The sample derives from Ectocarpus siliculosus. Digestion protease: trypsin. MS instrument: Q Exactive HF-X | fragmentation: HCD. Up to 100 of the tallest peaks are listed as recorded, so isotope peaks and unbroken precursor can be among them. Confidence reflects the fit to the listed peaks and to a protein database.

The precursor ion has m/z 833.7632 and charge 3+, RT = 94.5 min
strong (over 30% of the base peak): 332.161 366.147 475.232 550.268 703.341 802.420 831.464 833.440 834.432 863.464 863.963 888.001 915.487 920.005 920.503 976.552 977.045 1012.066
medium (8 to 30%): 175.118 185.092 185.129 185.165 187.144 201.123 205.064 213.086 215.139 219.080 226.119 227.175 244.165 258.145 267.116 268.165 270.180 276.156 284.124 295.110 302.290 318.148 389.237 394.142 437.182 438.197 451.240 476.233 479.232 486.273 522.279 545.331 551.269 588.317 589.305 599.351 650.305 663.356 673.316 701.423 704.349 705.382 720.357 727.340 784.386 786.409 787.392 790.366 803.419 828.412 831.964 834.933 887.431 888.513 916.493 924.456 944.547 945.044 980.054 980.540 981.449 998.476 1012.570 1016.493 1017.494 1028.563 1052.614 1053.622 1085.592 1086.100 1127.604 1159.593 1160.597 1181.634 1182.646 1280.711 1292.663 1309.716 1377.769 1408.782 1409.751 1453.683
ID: SPPYEVLETPDAATLIVDLPGC[+71.0371]K
Conf.: about even
Close rivals: none close
Observed mass: 2498.268 Da
Labelled peaks: 185.092 -> b2; 475.232 -> y4; 476.233 -> y4 isotope; 588.317 -> y5; 673.316 -> b6; 703.341 -> y6; 704.349 -> y6 isotope; 784.386 -> y7-H2O; 786.409 -> b7; 802.420 -> y7; 803.419 -> y7 isotope; 915.487 -> y8; 916.493 -> y8 isotope; 998.476 -> b9-H2O; 1016.493 -> b9; 1017.494 -> b9 isotope; 1028.563 -> y9; 1453.683 -> b14-H2O